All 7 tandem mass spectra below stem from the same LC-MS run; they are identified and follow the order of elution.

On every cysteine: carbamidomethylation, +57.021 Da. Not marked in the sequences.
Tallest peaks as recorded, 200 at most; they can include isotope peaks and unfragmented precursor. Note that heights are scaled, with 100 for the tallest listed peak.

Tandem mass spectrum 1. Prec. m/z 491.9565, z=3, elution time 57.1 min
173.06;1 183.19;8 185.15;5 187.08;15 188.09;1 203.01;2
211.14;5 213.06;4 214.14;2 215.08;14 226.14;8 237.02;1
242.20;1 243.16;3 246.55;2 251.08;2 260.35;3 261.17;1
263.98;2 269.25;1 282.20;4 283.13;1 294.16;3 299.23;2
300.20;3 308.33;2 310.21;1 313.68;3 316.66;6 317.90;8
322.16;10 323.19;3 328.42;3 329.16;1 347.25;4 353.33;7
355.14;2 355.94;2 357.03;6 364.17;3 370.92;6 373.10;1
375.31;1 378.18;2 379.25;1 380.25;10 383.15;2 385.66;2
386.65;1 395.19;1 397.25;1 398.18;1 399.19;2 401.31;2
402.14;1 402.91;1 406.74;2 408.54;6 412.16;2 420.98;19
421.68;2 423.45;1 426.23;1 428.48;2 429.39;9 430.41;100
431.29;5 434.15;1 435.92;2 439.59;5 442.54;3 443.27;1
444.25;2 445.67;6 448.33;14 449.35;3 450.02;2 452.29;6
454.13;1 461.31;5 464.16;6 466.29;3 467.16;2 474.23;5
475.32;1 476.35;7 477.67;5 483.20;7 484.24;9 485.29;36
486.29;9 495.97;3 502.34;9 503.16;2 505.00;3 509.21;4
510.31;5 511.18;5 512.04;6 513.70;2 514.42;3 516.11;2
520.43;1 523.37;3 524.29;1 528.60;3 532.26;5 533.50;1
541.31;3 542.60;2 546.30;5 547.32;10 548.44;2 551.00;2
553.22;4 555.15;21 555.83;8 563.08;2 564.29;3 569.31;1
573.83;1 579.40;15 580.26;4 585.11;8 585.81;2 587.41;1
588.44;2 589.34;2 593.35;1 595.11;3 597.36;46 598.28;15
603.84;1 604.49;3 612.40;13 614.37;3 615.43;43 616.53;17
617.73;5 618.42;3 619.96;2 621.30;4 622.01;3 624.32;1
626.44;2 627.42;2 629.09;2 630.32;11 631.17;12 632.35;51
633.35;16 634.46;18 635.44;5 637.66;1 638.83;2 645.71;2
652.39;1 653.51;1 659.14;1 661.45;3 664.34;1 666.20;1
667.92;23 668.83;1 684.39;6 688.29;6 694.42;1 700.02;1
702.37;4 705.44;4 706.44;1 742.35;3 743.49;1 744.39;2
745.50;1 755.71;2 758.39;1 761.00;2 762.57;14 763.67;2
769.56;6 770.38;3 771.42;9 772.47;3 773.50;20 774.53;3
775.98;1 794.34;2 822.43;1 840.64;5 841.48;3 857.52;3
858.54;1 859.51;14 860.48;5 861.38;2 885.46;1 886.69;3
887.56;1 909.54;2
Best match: TLLSSIPGASVTSIK
Match probability: 99%
Could also be: none close
Calculated monoisotopic mass: 1472.8450 Da
Precursor mass error: +1.8 ppm
Protein: DNA-directed RNA polymerase subunit alpha (rpoA, U1ETJ2)
Location: 41-55
Protein's organism: Cutibacterium granulosum
Order not shown by the fragments: T1-L2, L3-S5, S13-K15
Fragment assignments: 430.41 (y9(2+)), 597.36 (b6-H2O), 615.43 (b6), 420.98 (b9(2+)), 634.46 (y6), 616.53 (b6+i), 598.28 (b6-H2O+i), 859.51 (y9), 215.08 (b2), 762.57 (y8), 448.33 (y4), 630.32 (y13(2+)), 547.32 (y5), 484.24 (b5-H2O), 502.34 (b5), 317.90 (y6(2+)), 769.56 (b8), 635.44 (y6+i), 860.48 (y9+i), 705.44 (y7), 347.25 (y3), 770.38 (b8+i), 449.35 (y4+i), 548.44 (y5+i), 503.16 (b5+i), 763.67 (y8+i), 706.44 (y7+i)

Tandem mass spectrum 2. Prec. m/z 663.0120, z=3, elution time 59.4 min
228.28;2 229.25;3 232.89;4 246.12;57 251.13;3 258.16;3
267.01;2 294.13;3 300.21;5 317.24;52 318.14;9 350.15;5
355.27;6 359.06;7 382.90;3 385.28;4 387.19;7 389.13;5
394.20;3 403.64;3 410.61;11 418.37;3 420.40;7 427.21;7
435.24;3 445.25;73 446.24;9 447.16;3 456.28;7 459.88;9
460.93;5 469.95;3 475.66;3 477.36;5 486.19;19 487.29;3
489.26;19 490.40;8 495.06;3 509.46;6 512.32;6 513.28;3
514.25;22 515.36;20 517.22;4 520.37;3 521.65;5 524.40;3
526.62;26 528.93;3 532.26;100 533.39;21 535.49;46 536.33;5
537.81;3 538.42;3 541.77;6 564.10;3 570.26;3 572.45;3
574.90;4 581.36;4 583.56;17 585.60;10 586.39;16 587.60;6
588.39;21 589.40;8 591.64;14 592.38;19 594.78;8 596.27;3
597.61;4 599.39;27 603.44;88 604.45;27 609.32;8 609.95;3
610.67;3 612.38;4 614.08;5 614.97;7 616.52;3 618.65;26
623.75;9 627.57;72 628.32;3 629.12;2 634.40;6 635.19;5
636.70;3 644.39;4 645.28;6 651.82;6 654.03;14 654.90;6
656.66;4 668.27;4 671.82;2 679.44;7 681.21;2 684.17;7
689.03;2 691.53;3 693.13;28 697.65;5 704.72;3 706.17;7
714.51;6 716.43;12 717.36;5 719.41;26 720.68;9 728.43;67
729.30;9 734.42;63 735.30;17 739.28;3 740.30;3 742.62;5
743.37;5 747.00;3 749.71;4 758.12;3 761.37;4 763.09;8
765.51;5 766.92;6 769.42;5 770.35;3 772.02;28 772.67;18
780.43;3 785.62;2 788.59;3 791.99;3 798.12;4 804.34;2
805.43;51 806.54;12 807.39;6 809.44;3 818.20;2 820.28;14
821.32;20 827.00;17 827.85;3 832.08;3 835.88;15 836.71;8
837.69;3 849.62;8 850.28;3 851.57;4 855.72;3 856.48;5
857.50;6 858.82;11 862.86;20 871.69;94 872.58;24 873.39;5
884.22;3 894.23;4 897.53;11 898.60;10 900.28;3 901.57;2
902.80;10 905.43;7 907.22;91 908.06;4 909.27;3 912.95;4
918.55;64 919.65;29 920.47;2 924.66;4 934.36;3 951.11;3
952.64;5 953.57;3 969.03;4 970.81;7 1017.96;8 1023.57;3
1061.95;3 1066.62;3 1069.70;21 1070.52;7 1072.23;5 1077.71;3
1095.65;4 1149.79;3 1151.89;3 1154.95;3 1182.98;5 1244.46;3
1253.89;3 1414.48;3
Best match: RWATPEQTVIAMASQAAR
Match probability: 99%
Could also be: none close
Calculated monoisotopic mass: 1986.0105 Da
Precursor mass error: +1.8 ppm
Order not shown by the fragments: R1-P5, Q7-V9
Fragment assignments: 532.26 (y5), 871.69 (b16(2+)), 907.22 (b17(2+)), 603.44 (y6), 445.25 (y4), 627.57 (b11(2+)), 728.43 (b13(2+)), 918.55 (y9), 734.42 (y7), 246.12 (y2), 317.24 (y3), 805.43 (y8), 535.49 (b9(2+)), 919.65 (y9+i), 693.13 (b12(2+)), 772.02 (b14(2+)), 604.45 (y6+i), 719.41 (b13-H2O(2+)), 514.25 (y5-H2O), 533.39 (y5+i), 1069.70 (b9), 827.00 (b15-H2O(2+)), 735.30 (y7+i), 586.39 (y6-NH3), 835.88 (b15(2+)), 716.43 (y7-H2O), 806.54 (y8+i), 459.88 (y9(2+)), 623.75 (y12(2+)), 446.24 (y4+i), 1070.52 (b9+i), 612.38 (b5)

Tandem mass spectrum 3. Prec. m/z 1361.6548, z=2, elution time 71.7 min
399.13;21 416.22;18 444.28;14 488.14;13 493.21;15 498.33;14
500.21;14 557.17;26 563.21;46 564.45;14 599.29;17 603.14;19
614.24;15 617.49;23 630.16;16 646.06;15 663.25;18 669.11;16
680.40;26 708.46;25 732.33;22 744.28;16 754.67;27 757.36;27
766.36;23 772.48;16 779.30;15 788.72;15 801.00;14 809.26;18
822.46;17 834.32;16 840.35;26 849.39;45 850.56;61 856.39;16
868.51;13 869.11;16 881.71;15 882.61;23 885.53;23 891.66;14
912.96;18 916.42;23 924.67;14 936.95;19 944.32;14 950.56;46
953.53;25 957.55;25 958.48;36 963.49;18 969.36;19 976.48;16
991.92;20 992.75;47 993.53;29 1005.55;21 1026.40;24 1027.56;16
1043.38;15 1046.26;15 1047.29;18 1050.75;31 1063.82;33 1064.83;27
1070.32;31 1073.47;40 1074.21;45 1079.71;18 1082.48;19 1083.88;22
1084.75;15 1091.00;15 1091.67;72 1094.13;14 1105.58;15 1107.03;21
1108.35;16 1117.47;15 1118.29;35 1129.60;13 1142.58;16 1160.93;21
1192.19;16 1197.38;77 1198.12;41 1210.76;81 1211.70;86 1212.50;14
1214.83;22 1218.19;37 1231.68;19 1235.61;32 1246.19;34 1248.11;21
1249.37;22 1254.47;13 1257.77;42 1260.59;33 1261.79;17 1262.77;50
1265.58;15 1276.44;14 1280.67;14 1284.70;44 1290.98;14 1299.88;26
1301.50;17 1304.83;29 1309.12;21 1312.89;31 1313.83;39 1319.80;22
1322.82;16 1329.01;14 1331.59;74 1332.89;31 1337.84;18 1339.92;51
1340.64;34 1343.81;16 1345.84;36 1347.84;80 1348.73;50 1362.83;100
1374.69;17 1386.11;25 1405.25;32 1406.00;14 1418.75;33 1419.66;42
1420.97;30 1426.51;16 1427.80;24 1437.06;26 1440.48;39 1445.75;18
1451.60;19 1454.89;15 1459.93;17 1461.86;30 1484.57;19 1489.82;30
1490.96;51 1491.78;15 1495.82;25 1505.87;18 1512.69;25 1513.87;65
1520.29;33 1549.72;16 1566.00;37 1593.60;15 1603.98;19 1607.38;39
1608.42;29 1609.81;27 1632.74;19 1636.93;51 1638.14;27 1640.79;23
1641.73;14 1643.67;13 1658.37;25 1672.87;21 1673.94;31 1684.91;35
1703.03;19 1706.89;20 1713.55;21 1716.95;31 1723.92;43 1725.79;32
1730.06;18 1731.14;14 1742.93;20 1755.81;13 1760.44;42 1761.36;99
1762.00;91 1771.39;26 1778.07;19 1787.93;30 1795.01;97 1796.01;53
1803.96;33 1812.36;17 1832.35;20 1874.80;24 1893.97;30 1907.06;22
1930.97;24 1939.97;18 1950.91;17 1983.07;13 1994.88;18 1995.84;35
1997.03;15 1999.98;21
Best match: TPMPDGETVASFAAHGATMAVYLSAAR
Match probability: 98%
Could also be: none close
Calculated monoisotopic mass: 2721.2891 Da
Precursor mass error: +2.2 ppm
Protein: Tetrapyrrole methylase, putative precorrin-3 methylase, CbiF (H641_08797, U1GEG9)
Location: 220-246
Protein's organism: Cutibacterium granulosum
Order not shown by the fragments: T1-P2, P4-G6, E7-T8, G16-A17, T18-M19, A20-V21, Y22-R27
Fragment assignments: 1795.01 (y18), 1210.76 (y12), 1347.84 (y13), 1197.38 (y24(2+)), 850.56 (y8), 1796.01 (y18+i), 1636.93 (y16), 1262.77 (y25(2+)), 1348.73 (y13+i), 1723.92 (y17), 1418.75 (y14), 1893.97 (y19), 1489.82 (y15), 680.40 (y6), 1512.69 (b15), 1640.79 (b17), 1706.89 (y17-NH3), 599.29 (b6), 1641.73 (b17+i)

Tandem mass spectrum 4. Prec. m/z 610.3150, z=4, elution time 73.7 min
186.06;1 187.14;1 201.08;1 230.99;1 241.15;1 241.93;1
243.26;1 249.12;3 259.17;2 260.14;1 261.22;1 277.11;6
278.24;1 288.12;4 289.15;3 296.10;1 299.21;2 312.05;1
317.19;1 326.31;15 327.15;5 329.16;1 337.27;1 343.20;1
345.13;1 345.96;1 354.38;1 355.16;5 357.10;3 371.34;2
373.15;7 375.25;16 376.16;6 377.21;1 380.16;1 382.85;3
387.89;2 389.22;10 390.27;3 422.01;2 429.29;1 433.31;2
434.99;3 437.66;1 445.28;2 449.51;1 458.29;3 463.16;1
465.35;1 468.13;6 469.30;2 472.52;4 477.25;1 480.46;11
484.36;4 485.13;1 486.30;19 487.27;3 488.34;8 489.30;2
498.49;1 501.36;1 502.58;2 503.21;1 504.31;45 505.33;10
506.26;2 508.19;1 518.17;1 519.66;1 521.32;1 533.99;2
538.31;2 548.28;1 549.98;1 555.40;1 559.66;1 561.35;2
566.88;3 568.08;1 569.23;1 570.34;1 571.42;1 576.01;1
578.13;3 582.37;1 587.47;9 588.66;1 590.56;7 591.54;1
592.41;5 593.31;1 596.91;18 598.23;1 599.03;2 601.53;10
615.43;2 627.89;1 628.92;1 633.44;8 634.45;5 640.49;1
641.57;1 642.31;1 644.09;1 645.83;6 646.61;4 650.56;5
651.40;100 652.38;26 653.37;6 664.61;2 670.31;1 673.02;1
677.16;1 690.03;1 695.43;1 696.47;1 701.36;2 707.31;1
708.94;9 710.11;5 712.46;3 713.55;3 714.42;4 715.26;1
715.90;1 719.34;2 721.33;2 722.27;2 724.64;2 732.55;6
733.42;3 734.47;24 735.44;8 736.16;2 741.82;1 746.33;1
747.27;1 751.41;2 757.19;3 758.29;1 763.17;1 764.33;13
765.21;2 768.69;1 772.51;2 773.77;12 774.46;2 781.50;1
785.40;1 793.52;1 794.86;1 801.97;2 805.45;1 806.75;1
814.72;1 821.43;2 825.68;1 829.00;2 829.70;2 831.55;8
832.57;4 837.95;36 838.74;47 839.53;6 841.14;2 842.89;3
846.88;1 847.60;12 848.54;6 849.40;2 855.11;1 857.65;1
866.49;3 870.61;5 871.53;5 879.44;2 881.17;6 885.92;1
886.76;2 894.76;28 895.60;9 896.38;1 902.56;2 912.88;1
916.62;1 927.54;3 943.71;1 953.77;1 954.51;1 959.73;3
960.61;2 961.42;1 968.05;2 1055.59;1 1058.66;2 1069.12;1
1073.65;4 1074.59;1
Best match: IHELLTGADRFYEEIFESLR
Match probability: 99%
Could also be: none close
Calculated monoisotopic mass: 2437.2278 Da
Precursor mass error: +1.3 ppm
Protein: Alpha-ketoglutarate decarboxylase (kgd, U1F1W3)
Location: 367-386
Protein's organism: Cutibacterium granulosum
Order not shown by the fragments: I1-T6, G7-Y12, E14-I15, L19-R20
Fragment assignments: 651.40 (y5), 504.31 (y4), 837.95 (y13(2+) or b14(2+)), 894.76 (b15(2+)), 652.38 (y5+i), 486.30 (y4-H2O), 596.91 (b15(3+)), 375.25 (y3), 326.31 (y5(2+)), 773.77 (b13(2+)), 505.33 (y4+i), 708.94 (b12(2+)), 633.44 (y5-H2O), 376.16 (y3+i), 288.12 (y2), 866.49 (y14(2+))

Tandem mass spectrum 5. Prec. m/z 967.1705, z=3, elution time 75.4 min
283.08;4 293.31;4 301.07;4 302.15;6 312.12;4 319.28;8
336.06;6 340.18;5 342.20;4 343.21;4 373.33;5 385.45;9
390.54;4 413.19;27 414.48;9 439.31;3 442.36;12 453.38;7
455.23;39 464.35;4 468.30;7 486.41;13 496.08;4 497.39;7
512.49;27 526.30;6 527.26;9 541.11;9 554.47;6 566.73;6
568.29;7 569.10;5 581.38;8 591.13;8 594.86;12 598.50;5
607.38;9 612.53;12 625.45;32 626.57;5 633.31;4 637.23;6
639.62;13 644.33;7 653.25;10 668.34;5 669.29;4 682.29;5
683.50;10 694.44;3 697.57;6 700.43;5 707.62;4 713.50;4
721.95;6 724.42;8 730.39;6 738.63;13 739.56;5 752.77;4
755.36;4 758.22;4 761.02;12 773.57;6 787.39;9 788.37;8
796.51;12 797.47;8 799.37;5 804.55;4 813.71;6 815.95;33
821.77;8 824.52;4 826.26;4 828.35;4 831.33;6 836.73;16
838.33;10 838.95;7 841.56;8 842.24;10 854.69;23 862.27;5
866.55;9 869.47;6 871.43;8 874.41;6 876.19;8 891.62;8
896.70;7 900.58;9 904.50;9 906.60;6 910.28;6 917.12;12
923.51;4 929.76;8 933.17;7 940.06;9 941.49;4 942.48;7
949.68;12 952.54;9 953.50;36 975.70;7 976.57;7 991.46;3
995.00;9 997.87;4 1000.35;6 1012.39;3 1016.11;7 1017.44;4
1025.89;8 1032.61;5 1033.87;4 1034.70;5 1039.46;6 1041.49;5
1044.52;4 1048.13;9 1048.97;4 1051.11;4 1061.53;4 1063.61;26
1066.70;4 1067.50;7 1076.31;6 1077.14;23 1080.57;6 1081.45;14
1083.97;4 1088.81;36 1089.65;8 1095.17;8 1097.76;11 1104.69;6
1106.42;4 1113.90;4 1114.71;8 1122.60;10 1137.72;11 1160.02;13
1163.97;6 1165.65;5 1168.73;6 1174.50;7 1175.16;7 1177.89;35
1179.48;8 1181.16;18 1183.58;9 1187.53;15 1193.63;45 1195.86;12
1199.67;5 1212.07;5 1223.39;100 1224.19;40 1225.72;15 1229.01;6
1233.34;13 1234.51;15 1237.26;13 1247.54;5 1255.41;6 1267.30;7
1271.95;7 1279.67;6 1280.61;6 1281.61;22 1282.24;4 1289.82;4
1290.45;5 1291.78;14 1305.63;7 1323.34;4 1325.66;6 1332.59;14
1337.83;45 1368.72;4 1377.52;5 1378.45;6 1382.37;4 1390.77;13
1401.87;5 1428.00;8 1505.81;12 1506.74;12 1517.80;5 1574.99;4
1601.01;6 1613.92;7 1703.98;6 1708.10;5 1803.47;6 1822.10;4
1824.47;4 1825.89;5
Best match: ILIDPGDGSQAWHDLTDLDVILVTHR
Match probability: 99%
Could also be: none close
Calculated monoisotopic mass: 2898.4876 Da
Precursor mass error: +0.7 ppm
Protein: Zn-dependent hydrolase (H641_06423, U1F9P3)
Location: 20-45
Protein's organism: Cutibacterium granulosum
Order not shown by the fragments: P5-D7, G8-A11, W12-H13, T16-V20, T24-R26
Fragment assignments: 1223.39 (y22(2+)), 455.23 (b4), 1088.81 (y19(2+)), 815.95 (y22(3+)), 625.45 (y5), 512.49 (y4), 413.19 (y3), 1281.61 (y11), 1225.72 (a12), 1081.45 (b20(2+)), 738.63 (y6), 1390.77 (b13), 917.12 (y15(2+)), 1506.74 (b14+i), 1505.81 (b14), 607.38 (y5-H2O), 952.54 (y8 or y16(2+)), 724.42 (b7), 1067.50 (b11), 626.57 (y5+i), 739.56 (y6+i), 340.18 (b3)

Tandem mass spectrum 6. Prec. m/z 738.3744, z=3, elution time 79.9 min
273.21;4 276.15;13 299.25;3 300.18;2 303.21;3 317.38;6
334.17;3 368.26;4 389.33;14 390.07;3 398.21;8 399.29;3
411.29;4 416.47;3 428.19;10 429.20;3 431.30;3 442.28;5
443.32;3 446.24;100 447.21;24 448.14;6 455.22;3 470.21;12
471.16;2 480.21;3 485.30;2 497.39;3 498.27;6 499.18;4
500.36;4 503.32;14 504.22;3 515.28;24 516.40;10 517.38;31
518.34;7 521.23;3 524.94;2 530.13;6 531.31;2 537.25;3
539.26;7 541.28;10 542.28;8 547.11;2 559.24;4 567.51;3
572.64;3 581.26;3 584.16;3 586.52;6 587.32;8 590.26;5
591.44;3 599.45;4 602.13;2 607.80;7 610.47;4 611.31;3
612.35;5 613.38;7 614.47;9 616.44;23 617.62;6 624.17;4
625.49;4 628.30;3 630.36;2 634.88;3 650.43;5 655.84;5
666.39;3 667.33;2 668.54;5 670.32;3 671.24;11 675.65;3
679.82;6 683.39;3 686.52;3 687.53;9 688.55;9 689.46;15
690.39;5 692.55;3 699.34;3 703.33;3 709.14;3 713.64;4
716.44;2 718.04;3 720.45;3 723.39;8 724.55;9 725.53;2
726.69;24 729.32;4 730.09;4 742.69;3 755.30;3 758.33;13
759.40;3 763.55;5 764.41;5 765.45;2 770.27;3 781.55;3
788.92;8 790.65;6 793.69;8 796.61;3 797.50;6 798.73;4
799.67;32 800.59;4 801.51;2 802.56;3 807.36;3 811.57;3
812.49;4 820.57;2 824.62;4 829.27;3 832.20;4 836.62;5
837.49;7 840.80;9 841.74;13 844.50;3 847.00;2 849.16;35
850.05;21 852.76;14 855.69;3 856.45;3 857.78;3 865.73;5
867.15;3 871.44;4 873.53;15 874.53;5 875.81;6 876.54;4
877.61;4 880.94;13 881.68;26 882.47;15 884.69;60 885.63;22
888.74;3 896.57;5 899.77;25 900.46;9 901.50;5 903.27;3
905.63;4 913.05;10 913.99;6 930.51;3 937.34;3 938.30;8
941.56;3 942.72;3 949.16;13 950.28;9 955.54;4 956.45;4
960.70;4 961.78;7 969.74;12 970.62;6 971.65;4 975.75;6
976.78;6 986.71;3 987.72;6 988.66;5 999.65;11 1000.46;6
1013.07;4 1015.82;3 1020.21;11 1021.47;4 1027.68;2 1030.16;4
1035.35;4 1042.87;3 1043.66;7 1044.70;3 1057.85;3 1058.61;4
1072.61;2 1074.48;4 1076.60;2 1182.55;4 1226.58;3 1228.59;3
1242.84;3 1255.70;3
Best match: NGTLEPASWAEAIDAAVAGLTR
Match probability: 90%
Could also be: none close
Calculated monoisotopic mass: 2212.1124 Da
Precursor mass error: -5.0 ppm
Protein: NADH-quinone oxidoreductase subunit G (H641_05908, U1GHT9)
Location: 303-324
Protein's organism: Cutibacterium granulosum
Order not shown by the fragments: N1-T3, L4-E5, S8-A12, D14-A15
Fragment assignments: 446.24 (y4), 884.69 (b18(2+)), 849.16 (b17(2+)), 799.67 (b16(2+)), 517.38 (y5), 515.28 (b5), 447.21 (y4+i), 616.44 (y6), 873.53 (y9), 389.33 (y3), 276.15 (y2), 969.74 (b20(2+)), 671.24 (b13(2+)), 1020.21 (b21(2+)), 516.40 (b5+i), 913.05 (b19(2+)), 614.47 (b12(2+)), 687.53 (y7), 518.34 (y5+i), 617.62 (y6+i), 612.35 (b6), 874.53 (y9+i), 273.21 (b3), 683.39 (b7)

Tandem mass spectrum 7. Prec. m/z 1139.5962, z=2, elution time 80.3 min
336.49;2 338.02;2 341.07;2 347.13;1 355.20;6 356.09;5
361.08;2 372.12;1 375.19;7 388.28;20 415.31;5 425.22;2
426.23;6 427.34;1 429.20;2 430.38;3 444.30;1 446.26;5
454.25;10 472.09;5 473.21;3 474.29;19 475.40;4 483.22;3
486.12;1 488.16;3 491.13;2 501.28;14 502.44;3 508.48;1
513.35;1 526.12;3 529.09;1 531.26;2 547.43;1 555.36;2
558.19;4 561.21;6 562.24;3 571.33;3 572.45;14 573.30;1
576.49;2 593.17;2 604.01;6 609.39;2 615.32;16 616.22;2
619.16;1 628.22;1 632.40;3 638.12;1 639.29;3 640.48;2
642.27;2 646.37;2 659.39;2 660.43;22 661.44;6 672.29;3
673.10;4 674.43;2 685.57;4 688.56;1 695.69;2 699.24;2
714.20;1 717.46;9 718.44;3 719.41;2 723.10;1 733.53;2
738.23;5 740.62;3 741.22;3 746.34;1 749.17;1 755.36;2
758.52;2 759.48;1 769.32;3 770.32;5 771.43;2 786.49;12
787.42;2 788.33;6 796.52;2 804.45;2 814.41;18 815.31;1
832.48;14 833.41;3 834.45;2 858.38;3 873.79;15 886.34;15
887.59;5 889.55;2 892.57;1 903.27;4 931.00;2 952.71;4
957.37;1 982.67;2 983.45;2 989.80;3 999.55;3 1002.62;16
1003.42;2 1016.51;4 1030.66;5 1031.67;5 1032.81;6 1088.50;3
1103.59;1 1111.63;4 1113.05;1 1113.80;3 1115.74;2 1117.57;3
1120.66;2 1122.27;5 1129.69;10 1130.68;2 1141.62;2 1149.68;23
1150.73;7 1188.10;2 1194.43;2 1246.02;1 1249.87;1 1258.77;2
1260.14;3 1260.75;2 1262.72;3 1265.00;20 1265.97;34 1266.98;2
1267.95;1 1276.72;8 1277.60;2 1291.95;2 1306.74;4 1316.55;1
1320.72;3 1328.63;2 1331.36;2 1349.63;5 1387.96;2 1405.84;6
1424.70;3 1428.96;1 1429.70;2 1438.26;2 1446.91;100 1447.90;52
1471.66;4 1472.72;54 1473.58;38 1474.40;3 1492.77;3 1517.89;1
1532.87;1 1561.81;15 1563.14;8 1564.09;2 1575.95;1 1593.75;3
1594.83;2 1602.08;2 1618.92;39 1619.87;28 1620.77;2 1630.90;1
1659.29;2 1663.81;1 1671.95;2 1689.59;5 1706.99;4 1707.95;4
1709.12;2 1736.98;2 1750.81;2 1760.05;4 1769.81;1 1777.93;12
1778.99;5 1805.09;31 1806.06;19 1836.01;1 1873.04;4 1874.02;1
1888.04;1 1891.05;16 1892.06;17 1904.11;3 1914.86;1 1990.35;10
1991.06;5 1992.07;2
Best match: GGFLVWGDPSLFESTLAIVNR
Match probability: 99%
Could also be: none close
Calculated monoisotopic mass: 2277.1794 Da
Precursor mass error: -0.7 ppm
Protein: Precorrin 6A synthase (H641_05963, U1GDW2)
Location: 115-135
Protein's organism: Cutibacterium granulosum
Order not shown by the fragments: G1-L4, P9-S10, V19-R21
Fragment assignments: 1446.91 (y13), 1447.90 (y13+i), 1618.92 (y15), 1805.09 (y16), 1619.87 (y15+i), 1149.68 (y10), 660.43 (b6), 388.28 (y3), 474.29 (b5), 1806.06 (y16+i), 814.41 (b8-H2O), 1892.06 (b18+i), 1891.05 (b18), 1002.62 (y9), 1561.81 (y14), 873.79 (y8), 832.48 (b8), 501.28 (y4), 572.45 (y5), 1777.93 (b17), 786.49 (y7), 1129.69 (b11), 717.46 (b7), 1276.72 (b12), 1150.73 (y10+i), 375.19 (b4), 661.44 (b6+i), 1405.84 (b13), 446.26 (a5), 1778.99 (b17+i), 475.40 (b5+i), 1111.63 (b11-H2O), 1707.95 (b16+i), 1873.04 (b18-H2O), 685.57 (y6), 1706.99 (b16), 1016.51 (b10), 1262.72 (y11), 833.41 (b8+i), 632.40 (a6), 502.44 (y4+i), 1593.75 (b15), 718.44 (b7+i), 1904.11 (y17), 1492.77 (b14), 804.45 (a8), 1258.77 (b12-H2O), 1594.83 (b15+i), 787.42 (y7+i), 1277.60 (b12+i), 815.31 (b8-H2O+i), 573.30 (y5+i), 1874.02 (b18-H2O+i)

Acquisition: Organism: Cutibacterium granulosum DSM 20700. Peptides were produced with trypsin as the protease. Precursors were fragmented using CID; instrument: Orbitrap Fusion Lumos. Expect fragment mass errors of up to 0.5 m/z.